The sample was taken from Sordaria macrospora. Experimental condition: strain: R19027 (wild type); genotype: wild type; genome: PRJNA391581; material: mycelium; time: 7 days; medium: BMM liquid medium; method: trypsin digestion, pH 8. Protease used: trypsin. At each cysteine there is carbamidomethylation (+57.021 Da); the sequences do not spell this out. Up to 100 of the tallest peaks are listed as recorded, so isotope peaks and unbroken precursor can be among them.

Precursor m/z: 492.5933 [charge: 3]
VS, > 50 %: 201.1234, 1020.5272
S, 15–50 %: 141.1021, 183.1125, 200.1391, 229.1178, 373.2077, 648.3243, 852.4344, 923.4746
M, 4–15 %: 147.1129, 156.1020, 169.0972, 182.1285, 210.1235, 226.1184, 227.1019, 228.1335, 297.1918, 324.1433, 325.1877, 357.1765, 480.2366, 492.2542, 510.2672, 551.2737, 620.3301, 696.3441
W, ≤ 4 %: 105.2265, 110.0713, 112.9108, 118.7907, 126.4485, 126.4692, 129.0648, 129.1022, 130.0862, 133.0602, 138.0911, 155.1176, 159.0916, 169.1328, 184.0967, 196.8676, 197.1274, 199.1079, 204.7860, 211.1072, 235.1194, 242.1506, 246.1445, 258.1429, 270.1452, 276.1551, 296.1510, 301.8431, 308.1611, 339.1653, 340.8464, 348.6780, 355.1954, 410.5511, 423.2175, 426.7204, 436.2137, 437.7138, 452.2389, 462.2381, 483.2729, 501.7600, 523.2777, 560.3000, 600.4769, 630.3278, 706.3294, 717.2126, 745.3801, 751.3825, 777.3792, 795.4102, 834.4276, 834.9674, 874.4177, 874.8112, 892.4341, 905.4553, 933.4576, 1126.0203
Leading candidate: DIQVPAGVWHPEK
Confidence: 99%
PTMs: none; Calculated mass: 1474.7569 Da; Explained intensity: 83%; Cleavages seen: 11 of 12; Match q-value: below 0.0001; From protein: Methyltransferase (SMACR_03857, A0A8S9A429); Location: 291-303; Organism: Sordaria macrospora; Order not shown by the fragments: D1-I2
Labelled peaks: y1 (147.1129) | y2 (276.1551) | y3 (373.2077) | y4 (510.2672) | y5 (696.3441) | y5²⁺ (348.6780) | y6 (795.4102) | y7 (852.4344) | y7²⁺ (426.7204) | y8 (923.4746) | y8²⁺ (462.2381) | y9 (1020.5272) | y10²⁺ (560.3000) | b2 (229.1178) | b3 (357.1765) | y1-H2O (129.1022) | y1-NH3 (130.0862) | y2-H2O (258.1429) | y3-H2O (355.1954) | y4-H2O (492.2542) | y7-H2O (834.4276) | y8-H2O (905.4553) | y9-H2O²⁺ (501.7600) | b2-H2O (211.1072) | b3-H2O (339.1653) | a2 (201.1234) | int(AG) (129.0648) | int(PA-CO) (141.1021) | int(PA) (169.0972) | int(VP-CO) (169.1328) | int(VP) (197.1274) | int(PE-CO) (199.1079) | int(QV-CO) (200.1391) | int(PAG) (226.1184) | int(PE) (227.1019) | int(QV) (228.1335) | int(HP) (235.1194) | int(IQ) (242.1506) | int(WH-CO) (296.1510) | int(WH) (324.1433) | int(QVP) (325.1877) | int(GVWH) (480.2366) | int(PAGVWH) (648.3243) | imm. H (110.0713) | imm. W (159.0916)